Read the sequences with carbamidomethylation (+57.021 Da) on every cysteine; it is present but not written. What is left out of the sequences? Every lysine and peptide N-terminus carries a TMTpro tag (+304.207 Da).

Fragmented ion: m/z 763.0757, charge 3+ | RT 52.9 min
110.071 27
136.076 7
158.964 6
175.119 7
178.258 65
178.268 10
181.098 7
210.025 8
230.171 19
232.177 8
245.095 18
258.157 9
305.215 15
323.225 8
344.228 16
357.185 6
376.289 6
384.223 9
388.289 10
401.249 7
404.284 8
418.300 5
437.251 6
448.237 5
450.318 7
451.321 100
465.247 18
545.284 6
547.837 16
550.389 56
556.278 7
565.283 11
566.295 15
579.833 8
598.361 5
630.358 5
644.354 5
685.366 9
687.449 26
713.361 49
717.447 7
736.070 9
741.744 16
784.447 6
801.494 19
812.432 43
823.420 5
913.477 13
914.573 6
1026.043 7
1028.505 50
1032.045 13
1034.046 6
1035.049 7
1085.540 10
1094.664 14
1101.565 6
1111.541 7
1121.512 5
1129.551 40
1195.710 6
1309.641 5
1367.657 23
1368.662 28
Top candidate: CTFVTDTPM(ox)LNHVK (confidence 99%)
Modifications: oxidation on M9; Molecular formula: C88[13C]14H165N21[15N]4O29S2; Precursor error: +2.4 ppm; Matched intensity: 63%; Source protein: Nebulette (Nebl, Q0II04); Species: Mus musculus
Peak assignments: imm H = 110.071; internal PM(ox) = 245.095; whole tag = 305.215; y3^2+ = 344.228; y4^2+ = 401.249; a1 = 437.251; y1 = 451.321; b1 = 465.247; y7-64^2+ = 547.837; y2 = 550.389; b2 = 566.295; y7^2+ = 579.833; y8-64^2+ = 598.361; y8^2+ = 630.358; a3 = 685.366; y3 = 687.449; b3 = 713.361; p-64^3+ = 741.744; y4 = 801.494; b4 = 812.432; b5 = 913.477; y5 = 914.573; b6 = 1028.505; y7-64 = 1094.664; a7 = 1101.565; b7-18 = 1111.541; b7 = 1129.551; y8-64 = 1195.710; b9-64 = 1309.641

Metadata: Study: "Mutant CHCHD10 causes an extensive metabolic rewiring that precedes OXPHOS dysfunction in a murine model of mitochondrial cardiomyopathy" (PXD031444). This one is from Mus musculus. Sample details: material: heart. Proteolysis: trypsin. Instrument: Orbitrap Fusion Lumos (fragmentation by HCD).